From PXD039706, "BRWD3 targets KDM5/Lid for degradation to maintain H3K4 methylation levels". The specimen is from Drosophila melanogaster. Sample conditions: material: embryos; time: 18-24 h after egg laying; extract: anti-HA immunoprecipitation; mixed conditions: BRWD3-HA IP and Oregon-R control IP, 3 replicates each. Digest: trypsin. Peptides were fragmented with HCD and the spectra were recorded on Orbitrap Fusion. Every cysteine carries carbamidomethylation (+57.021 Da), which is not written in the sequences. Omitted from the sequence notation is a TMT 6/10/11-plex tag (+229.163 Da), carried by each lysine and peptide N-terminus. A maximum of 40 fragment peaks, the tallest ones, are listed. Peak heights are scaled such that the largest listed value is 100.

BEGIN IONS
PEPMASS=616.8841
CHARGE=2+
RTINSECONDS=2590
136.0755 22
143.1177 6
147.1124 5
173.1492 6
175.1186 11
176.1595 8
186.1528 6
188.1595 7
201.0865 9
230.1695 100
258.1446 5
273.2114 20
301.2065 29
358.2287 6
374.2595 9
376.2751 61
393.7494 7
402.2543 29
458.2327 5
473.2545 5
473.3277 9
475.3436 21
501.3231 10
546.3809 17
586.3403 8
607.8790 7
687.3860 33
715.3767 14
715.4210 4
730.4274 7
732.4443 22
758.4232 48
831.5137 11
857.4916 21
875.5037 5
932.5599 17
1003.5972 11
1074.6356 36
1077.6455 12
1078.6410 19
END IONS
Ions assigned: 376.2751 -> y1 | 475.3436 -> y2 | 546.3809 -> y3 | 732.4443 -> y5 | 831.5137 -> y6 | 932.5599 -> y7 | 301.2065 -> b1 | 402.2543 -> b2 | 501.3231 -> b3 | 687.3860 -> b5 | 758.4232 -> b6 | 857.4916 -> b7 | 715.4210 -> y5-NH3 | 273.2114 -> a1 | 374.2595 -> a2 | 473.3277 -> a3 | 730.4274 -> a6 | 607.8790 -> p-H2O++ | 230.1695 -> intact tag
Peptide call: ATVDAAVK
Assignment confidence: almost certain
Elemental formula: C49[13C]8H99N11[15N]2O16
Matched intensity: 69%
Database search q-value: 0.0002
Precursor neutral mass: 1231.754 Da
Residues the ladder does not order: D4-A5